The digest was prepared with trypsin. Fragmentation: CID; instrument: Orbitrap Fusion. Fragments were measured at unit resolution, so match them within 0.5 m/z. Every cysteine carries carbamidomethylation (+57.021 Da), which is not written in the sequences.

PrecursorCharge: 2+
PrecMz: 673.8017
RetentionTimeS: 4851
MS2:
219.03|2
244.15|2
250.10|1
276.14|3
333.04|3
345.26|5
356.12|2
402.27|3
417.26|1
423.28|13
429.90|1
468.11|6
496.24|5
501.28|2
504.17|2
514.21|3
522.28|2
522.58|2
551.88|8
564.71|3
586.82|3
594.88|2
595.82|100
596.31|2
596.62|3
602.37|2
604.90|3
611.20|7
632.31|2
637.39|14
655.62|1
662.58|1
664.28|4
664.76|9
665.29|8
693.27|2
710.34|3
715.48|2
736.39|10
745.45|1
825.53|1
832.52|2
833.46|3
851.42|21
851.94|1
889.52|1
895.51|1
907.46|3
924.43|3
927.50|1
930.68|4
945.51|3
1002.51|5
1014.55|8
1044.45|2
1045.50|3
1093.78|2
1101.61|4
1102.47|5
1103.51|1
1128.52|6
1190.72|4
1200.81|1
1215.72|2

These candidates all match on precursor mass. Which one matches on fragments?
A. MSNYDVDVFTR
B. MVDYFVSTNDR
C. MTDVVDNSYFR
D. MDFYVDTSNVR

Answer: A

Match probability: 99%
Peak annotations:
y2: 276.14
b3: 333.04
y3: 423.28
a4: 468.11
b4: 496.24
y4: 522.28
y9++: 564.71
b5: 611.20
y5: 637.39
precursor-H2O++: 664.76
b6: 710.34
y6: 736.39
y7-H2O: 833.46
y7: 851.42
b8-NH3: 907.46
b8: 924.43
y8: 1014.55
y9: 1128.52